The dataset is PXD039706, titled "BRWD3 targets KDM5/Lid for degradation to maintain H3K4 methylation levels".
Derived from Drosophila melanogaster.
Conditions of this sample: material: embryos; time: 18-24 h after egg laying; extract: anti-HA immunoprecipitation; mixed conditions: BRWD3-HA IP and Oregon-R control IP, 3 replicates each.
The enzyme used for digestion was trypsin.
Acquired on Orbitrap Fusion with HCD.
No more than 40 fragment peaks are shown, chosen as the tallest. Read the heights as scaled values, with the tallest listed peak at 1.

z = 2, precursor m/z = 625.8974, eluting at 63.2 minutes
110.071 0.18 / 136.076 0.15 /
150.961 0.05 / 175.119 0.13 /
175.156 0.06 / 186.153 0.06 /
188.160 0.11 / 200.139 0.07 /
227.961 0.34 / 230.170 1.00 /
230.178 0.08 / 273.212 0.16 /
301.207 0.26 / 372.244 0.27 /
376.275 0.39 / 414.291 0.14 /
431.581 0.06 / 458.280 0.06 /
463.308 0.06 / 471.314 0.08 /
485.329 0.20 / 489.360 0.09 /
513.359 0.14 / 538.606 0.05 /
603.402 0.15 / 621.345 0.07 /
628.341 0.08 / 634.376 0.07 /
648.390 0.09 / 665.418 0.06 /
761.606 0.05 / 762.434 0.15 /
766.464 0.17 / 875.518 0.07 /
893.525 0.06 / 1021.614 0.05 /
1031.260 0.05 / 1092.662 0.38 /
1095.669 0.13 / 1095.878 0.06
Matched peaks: 230.170 [intact tag]; 376.275 [y1]; 372.244 [b2]; 301.207 [b1]; 485.329 [b3]; 766.464 [y4]; 273.212 [a1]; 603.402 [y3]; 136.076 [Y immonium]; 762.434 [b5]; 489.360 [y2]; 648.390 [b4]; 875.518 [b6]
Match: (tmt)-AALYNLK(tmt), probability 0.99
Modifications: a TMT 6/10/11-plex tag on the N-terminus and a TMT 6/10/11-plex tag on K7 | Elemental formula: C53[13C]8H101N11[15N]2O14 | Calculated mass: 1249.7800 Da | Share of listed intensity explained: 54% | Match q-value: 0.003 | Protein match: Eukaryotic translation initiation factor 2A (eIF2A, Q9VNX8) | Protein positions: 315-321 | Taxon: Drosophila melanogaster | Measured neutral mass: 1249.780 Da